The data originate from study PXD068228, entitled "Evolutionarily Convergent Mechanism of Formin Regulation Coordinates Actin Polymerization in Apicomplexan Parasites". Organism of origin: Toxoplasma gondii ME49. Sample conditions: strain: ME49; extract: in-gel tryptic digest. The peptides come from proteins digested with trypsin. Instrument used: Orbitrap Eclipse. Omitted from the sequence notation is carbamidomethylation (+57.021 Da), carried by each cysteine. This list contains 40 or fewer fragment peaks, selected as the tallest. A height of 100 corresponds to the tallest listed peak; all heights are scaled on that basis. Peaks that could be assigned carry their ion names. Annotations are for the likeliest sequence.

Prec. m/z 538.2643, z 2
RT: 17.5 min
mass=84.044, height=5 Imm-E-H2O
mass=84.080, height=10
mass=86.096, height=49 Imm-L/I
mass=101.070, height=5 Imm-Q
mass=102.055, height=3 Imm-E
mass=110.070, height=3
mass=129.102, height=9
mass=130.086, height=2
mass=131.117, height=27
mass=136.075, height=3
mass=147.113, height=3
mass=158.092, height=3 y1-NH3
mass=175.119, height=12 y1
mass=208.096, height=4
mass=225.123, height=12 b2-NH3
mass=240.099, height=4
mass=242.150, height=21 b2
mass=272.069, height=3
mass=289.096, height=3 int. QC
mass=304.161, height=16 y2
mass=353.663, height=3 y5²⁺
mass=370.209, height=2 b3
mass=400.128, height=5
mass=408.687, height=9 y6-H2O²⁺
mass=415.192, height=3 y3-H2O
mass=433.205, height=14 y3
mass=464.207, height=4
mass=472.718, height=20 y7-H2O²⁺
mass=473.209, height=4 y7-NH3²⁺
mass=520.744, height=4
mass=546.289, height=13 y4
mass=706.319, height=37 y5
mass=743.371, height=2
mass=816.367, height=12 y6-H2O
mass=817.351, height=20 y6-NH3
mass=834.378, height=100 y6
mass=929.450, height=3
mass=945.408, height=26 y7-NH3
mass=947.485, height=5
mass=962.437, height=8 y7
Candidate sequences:
* LQQCLEER 0.99
Mods: only the fixed ones; Formula: C43H74N14O16S; Precursor mass error: +1.2 ppm; Matched intensity: 81%; Backbone bonds with an ion: 7 of 7; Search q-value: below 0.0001; Organism: Toxoplasma gondii; Measured neutral mass: 1074.514 Da; Order taken from the database: none